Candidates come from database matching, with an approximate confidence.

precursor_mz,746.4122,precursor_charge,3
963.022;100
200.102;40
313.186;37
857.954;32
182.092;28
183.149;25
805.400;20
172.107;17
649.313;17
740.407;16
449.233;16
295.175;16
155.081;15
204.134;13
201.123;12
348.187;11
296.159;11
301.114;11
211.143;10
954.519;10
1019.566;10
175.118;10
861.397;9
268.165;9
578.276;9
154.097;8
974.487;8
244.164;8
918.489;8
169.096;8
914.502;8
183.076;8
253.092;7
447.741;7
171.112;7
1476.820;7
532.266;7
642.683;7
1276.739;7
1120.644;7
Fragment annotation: y2 = 204.134 | y4 = 348.187 | y5 = 449.233 | y6 = 578.276 | y7 = 649.313 | y9 = 805.400 | y10 = 918.489 | y17^2 = 857.954 | y18^2 = 914.502 | y19^2 = 963.022 | y20^2 = 1019.566 | b2 = 200.102 | b3 = 313.186 | b2-H2O = 182.092 | b2-NH3 = 183.076 | b3-H2O = 295.175 | b3-NH3 = 296.159 | a2 = 172.107 | prec-H2O^3 = 740.407 | IG internal = 171.112 | IP-CO internal = 183.149 | IP internal = 211.143 | PIG internal = 268.165
Proposed peptide: QAIPIGLQNRDIIGVAETGSGK - secure, 99%
Mods: none | Chemical formula: C96H165N29O32 | Theoretical neutral mass: 2236.2175 Da | Error: -1.2 ppm | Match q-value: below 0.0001 | Source protein: Probable ATP-dependent RNA helicase DDX23 (DDX23, A0A671VTA5) | Species: Sparus aurata | Measured neutral mass: 2236.215 Da | Residues the ladder does not order: Q1-A2, G6-I12, G14-V15, G19-S20, G21-K22

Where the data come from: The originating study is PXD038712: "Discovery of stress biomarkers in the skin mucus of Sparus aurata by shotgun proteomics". Taxon: Sparus aurata. Sample details: material: skin mucus; treatment: hypoxia. The protease here was trypsin. Instrument | Q Exactive.